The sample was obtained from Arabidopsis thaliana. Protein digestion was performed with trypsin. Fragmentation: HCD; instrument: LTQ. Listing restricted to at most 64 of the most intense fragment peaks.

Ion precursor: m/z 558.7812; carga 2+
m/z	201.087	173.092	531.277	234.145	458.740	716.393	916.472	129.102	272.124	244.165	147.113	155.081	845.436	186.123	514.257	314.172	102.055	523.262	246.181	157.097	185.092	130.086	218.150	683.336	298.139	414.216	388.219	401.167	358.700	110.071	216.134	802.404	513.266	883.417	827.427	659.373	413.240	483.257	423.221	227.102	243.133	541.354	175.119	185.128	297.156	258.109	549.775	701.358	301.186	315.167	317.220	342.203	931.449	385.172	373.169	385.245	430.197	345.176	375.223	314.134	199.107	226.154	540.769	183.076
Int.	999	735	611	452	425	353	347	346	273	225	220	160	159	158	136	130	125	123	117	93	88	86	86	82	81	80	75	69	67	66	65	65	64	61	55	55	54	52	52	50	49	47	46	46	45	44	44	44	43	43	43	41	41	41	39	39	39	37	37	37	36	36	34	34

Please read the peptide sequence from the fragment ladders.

For the precursor at m/z 558.7812 in charge state 2+, the neutral mass is 1115.548 Da.

y series, C-terminal residue first, counted from water plus a proton (19.018):
y1 147.113: +128.095 = K
y2 234.145: +87.032 = S
y? 531.277: +297.132 = unidentified residues
y? 659.373: +128.096 = K
y? 716.393: +57.020 = G
y? 845.436: +129.043 = E
y? 916.472: +71.036 = A
End of the y ladder to MH+: 200.08 = a gap that may be A + E (this step gives no order)

In the b series, reading runs from the N-terminus and begins at a proton (1.007):
b2 201.087: +200.080 = a gap that may be A + E (this step gives no order)
b3 272.124: +71.037 = A
b4 401.167: +129.043 = E
b? 683.336: +282.169 = unidentified residues
b? 883.417: +200.081 = a gap that may be A + E (this step gives no order)
Spacing between the final b ion and MH+ minus water: 215.13 = a gap that may be K + S (this step gives no order)

Between the cleavages of b 683.336 and y 531.277, by the precursor mass: 97.05 = P

Reading, N- to C-terminus: [200.080 Da]AEGKP[200.081 Da]SK (unresolved stretches are given as masses).

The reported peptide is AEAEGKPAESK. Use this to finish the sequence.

200.080 = AE (calculated 200.080)
200.081 = AE (calculated 200.080)
The peptide's calculated mass is 1115.546 Da.

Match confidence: 99%
Fragment matches:
ion	m/z
y1	147.113
y2	234.145
y5	531.277
y6	659.373
y7	716.393
y7(2+)	358.700
y8	845.436
y8(2+)	423.221
y9	916.472
y9(2+)	458.740
y10(2+)	523.262
b2	201.087
b3	272.124
b4	401.167
b7	683.336
b9	883.417
y1-18	129.102
y1-17	130.086
y2-18	216.134
y3-18	345.176
y5-18	513.266
y8-18	827.427
y8-18(2+)	414.216
b2-18	183.076
a2	173.092
a4	373.169
precursor-18(2+)	549.775
internal GK	186.123
internal KP	226.154
internal AEG	258.109
internal EGK-18	297.156
internal PAE	298.139
internal EGK	315.167
internal PAES	385.172
immonium E	102.055